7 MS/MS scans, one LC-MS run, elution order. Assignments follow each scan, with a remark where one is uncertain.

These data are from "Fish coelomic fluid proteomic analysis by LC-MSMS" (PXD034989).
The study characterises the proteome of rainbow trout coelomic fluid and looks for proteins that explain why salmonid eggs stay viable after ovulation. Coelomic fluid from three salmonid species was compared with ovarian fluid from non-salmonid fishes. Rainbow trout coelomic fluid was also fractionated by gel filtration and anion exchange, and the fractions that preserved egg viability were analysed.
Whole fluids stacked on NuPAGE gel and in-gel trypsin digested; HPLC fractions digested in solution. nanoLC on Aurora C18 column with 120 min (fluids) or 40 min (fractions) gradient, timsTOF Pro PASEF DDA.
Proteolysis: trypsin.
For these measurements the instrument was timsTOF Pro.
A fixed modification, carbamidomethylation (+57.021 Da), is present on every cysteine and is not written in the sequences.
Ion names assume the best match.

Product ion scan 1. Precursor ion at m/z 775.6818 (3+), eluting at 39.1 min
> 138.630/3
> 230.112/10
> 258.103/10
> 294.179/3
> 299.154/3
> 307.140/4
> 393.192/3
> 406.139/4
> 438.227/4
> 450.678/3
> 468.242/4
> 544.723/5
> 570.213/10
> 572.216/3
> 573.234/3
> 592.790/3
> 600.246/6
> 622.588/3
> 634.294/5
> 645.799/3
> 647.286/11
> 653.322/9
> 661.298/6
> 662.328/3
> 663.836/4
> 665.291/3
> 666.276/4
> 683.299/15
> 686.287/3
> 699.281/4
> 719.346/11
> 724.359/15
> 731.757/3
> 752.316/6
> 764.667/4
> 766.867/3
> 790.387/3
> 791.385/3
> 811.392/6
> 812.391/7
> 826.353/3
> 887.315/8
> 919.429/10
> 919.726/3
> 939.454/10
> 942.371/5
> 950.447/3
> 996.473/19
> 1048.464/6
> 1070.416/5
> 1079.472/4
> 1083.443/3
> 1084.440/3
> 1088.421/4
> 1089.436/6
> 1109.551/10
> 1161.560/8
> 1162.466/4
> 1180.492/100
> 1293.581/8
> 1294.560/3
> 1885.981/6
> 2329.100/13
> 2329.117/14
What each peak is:
* 996.473 = y10
* 683.299 = b6
* 724.359 = y7
* 570.213 = b5
* 939.454 = y9
* 230.112 = int ASA
* 1109.551 = y11
* 653.322 = y6
* 1048.464 = y20-NH3 2+
* 811.392 = y8
* 752.316 = b7-H2O
* 1070.416 = b10-H2O
* 406.139 = int SM(+15.99)NG
* 666.276 = b6-NH3
* 438.227 = y3
* 1088.421 = b10
* 665.291 = b6-H2O
What it could be:
1. DPNNELSM(+15.99)NGQLGQSASAGYQK 90%
Error: -4.4 ppm | Order not fixed by the main ion series: D1-E5, S7-G10, S17-G19, Y20-K22

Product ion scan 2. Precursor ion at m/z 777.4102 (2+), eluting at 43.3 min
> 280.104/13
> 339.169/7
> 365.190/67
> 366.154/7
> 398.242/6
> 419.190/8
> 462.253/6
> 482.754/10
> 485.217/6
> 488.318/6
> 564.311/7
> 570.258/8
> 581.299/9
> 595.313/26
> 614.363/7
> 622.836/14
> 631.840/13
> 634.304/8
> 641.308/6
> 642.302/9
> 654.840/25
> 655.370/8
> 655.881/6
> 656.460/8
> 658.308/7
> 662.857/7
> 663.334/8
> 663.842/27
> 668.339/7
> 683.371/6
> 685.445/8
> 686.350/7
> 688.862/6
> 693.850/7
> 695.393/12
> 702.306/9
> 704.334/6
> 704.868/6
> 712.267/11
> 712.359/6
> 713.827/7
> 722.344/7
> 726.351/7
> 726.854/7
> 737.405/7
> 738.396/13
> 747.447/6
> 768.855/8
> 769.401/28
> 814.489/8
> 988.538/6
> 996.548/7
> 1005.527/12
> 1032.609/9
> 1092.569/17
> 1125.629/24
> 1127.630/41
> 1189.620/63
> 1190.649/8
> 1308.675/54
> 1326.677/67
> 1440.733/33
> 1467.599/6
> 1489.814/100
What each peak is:
* 365.190 = b3
* 1326.677 = y11
* 1189.620 = y10
* 1308.675 = y11-H2O
* 1440.733 = y12
* 663.842 = y11 2+
* 595.313 = y10 2+
* 654.840 = y11-H2O 2+
* 1092.569 = y9
* 631.840 = y11-CH4SO 2+
* 1005.527 = y8
* 702.306 = int PSQELM(+15.99)
* 339.169 = b6 2+
* 488.318 = y4
* 462.253 = b4
* 712.359 = y12-NH3 2+
What it could be:
1. LNHPSQELM(+15.99)LSLR 99%
Error: +1.7 ppm | Order not fixed by the main ion series: E7-M9, L10-R13

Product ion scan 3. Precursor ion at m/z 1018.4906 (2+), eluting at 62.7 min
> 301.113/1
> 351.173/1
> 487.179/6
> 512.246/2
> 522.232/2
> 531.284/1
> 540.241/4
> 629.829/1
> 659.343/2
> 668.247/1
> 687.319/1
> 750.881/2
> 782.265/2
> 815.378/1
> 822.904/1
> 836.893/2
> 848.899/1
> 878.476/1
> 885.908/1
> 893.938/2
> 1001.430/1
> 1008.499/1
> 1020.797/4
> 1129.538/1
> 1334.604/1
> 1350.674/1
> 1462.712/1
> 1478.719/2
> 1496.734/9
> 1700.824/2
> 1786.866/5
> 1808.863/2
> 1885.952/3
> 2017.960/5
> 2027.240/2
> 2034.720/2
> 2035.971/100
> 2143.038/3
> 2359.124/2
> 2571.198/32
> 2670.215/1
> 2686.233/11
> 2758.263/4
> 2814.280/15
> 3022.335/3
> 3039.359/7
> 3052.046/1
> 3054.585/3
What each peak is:
* 2035.971 = prec
* 1496.734 = y12
* 540.241 = b5
* 522.232 = b5-H2O
* 1700.824 = y14
* 1478.719 = y12-H2O
* 885.908 = y15-NH3 2+
What it could be:
1. TFSGFPSEYNFQENLKK 60%
2. something else 40%

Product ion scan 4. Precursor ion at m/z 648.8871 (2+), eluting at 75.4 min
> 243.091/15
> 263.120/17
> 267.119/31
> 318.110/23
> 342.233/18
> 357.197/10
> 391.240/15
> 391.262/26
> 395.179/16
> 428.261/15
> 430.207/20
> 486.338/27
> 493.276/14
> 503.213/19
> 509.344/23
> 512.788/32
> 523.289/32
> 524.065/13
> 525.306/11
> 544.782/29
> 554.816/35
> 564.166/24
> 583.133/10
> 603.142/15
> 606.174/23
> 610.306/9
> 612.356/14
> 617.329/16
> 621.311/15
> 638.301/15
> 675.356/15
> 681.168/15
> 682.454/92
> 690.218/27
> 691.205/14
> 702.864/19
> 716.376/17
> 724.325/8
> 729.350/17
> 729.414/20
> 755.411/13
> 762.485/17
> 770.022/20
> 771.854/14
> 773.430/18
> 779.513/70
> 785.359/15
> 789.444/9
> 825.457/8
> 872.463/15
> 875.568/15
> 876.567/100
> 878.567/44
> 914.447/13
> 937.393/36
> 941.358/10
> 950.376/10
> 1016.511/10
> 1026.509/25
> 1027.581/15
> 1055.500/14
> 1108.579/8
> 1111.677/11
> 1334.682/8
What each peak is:
* 876.567 = y8
* 682.454 = y6
* 779.513 = y7
* 486.338 = y4
* 762.485 = y7-NH3
What it could be:
1. SVSFPPPVVVLR 90%
Error: -0.4 ppm | Order not fixed by the main ion series: S1-F4, P7-V8, V9-R12

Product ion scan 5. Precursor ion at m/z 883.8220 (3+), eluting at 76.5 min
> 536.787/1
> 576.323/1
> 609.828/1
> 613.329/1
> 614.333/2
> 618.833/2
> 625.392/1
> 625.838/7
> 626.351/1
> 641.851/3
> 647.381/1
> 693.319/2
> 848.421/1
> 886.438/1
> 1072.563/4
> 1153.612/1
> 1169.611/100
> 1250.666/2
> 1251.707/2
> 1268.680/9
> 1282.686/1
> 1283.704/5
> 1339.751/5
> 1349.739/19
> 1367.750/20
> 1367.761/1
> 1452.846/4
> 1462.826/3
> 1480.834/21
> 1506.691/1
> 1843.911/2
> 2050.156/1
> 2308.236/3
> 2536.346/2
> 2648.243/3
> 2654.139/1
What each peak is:
* 1169.611 = y11
* 1480.834 = b14
* 1367.750 = b13
* 1349.739 = b13-H2O
* 1268.680 = b12
* 625.838 = b12-H2O 2+
* 1339.751 = a13
* 1072.563 = y10
* 641.851 = y12 2+
* 1462.826 = b14-H2O
* 2308.236 = y22
* 1250.666 = b12-H2O
* 2536.346 = y24
* 536.787 = y10 2+
* 625.392 = int PTLTVL
* 1282.686 = y12
What it could be:
1. LDIGSDVRPTLTVLPPSSVELQQGK 90%
Error: +2.1 ppm | Order not fixed by the main ion series: D2-I3, G4-T12, P16-K25

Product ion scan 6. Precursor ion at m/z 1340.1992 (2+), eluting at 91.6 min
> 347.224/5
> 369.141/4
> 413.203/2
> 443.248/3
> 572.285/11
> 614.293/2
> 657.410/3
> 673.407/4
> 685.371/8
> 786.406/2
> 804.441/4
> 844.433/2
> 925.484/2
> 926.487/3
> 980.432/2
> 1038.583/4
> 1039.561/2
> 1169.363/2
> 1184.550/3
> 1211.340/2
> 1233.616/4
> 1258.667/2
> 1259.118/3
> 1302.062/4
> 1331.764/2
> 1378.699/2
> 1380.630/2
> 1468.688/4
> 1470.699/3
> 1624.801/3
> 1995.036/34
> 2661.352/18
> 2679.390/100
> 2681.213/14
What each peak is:
* 2679.390 = prec
* 1995.036 = y19
* 572.285 = b5
* 685.371 = b6
* 347.224 = y3
* 926.487 = y8
* 443.248 = b4
* 1258.667 = b12
What it could be:
1. SIELEIPPPPNAVPGLESDTYISIK 90%
Error: -8.1 ppm | Order not fixed by the main ion series: S1-L4, P7-A12, V13-E17, S18-I22, S23-K25

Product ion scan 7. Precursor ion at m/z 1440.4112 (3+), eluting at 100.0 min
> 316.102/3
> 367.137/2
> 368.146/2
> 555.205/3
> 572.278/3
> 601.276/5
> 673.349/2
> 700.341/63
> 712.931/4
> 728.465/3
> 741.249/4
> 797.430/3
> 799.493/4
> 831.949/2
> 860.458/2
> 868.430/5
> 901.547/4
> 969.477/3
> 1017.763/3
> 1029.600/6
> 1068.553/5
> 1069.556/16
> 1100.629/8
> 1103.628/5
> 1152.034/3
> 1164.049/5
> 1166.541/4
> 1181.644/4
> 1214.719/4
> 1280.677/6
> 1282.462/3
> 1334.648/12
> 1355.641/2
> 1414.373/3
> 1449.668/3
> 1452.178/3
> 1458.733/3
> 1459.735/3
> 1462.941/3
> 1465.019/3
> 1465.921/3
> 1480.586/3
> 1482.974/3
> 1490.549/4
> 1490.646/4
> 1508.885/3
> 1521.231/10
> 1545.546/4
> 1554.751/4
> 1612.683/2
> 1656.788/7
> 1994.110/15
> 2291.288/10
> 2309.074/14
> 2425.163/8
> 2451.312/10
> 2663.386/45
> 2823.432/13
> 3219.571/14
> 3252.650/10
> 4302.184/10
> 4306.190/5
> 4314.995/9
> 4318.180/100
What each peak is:
* 700.341 = b6
* 2663.386 = y24
* 1994.110 = y18
* 3219.571 = b29
* 2309.074 = b21-NH3
* 2823.432 = y25
* 2291.288 = y21
* 2451.312 = y22
* 2425.163 = b22
* 1100.629 = y10
* 1656.788 = b15
* 1029.600 = y9
* 601.276 = b5
* 1068.553 = b10
* 868.430 = b8
* 1181.644 = b11
* 799.493 = y7
* 728.465 = y6
* 969.477 = b9
What it could be:
1. CAIQQVPATVIVDTCPDCPTVVQLDDPIIAETANLILQK 90%
Error: +5.1 ppm | Order not fixed by the main ion series: C1-Q5, P7-A8, V12-T14, P16-D17, P19-V21, Q23-I29, E31-T32, N34-K39